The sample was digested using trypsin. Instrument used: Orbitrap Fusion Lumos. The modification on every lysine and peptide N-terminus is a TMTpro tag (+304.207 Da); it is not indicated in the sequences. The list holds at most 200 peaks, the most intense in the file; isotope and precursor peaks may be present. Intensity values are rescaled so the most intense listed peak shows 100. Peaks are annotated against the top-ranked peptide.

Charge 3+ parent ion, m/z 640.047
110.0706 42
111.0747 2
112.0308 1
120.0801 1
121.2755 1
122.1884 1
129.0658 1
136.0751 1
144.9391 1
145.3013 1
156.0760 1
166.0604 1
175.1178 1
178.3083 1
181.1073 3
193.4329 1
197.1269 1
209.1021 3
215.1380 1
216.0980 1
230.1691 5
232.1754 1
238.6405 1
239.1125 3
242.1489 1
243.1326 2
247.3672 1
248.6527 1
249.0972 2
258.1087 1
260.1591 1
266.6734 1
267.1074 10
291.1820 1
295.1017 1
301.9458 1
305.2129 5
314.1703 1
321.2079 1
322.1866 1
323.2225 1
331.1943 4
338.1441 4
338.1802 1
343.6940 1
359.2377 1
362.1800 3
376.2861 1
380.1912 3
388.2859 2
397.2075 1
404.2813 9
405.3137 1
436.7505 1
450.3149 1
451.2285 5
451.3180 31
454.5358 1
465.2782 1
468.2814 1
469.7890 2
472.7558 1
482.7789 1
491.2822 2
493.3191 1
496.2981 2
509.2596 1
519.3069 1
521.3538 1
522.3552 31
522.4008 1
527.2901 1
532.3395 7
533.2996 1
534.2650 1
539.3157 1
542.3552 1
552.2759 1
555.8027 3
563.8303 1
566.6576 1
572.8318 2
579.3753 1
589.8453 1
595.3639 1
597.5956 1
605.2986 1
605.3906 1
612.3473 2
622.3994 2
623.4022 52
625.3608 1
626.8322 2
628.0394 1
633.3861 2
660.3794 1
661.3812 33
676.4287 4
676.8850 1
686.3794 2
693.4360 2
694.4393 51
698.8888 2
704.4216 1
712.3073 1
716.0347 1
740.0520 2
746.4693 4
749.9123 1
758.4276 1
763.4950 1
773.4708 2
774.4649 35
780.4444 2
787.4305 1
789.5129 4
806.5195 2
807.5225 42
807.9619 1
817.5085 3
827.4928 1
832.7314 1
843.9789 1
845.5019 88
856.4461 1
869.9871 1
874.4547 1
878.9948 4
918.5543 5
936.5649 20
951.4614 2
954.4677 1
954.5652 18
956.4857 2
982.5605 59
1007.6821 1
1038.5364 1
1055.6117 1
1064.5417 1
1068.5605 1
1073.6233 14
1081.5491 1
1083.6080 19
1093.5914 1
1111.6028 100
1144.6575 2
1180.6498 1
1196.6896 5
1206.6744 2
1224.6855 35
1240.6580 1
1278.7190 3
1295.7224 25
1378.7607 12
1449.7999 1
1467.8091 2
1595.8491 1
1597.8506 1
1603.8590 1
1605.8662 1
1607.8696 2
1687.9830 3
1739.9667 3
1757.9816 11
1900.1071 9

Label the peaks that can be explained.
imm(H) (110.0706), imm(H) isotope (111.0747), int. AH-CO (181.1073), int. AH (209.1021), int. EL-CO (215.1380), int. HE-CO (239.1125), int. EL (243.1326), int. HE-H2O (249.0972), int. QE (258.1087), int. HE (267.1074), whole tag (305.2129), int. ELA (314.1703), int. LAH (322.1866), int. AHE (338.1441), int. HEL-H2O (362.1800), a1 (376.2861), int. HEL (380.1912), b1 (404.2813), int. ELAH (451.2285), y1 (451.3180), b6-H2O²⁺ (482.7789), y2 (522.3552), b2 (532.3395), y8-H2O²⁺ (563.8303), y8²⁺ (572.8318), y3-H2O (605.3906), y3 (623.4022), a3 (633.3861), b3 (661.3812), y4-H2O (676.4287), y4 (694.4393), b10²⁺ (698.8888), a4 (746.4693), b4 (774.4649), y5-H2O (789.5129), y5 (807.5225), a5 (817.5085), b5-H2O (827.4928), b5 (845.5019), y6-H2O (918.5543), y6 (936.5649), a6 (954.5652), b6 (982.5605), y7-H2O (1055.6117), y7 (1073.6233), a7 (1083.6080), b7-H2O (1093.5914), b7 (1111.6028), y8 (1144.6575), a8 (1196.6896), b8-H2O (1206.6744), b8 (1224.6855), b9 (1295.7224), b10-H2O (1378.7607), b11-H2O (1449.7999), b11 (1467.8091)

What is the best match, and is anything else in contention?
* VQELAHELATAK, 99%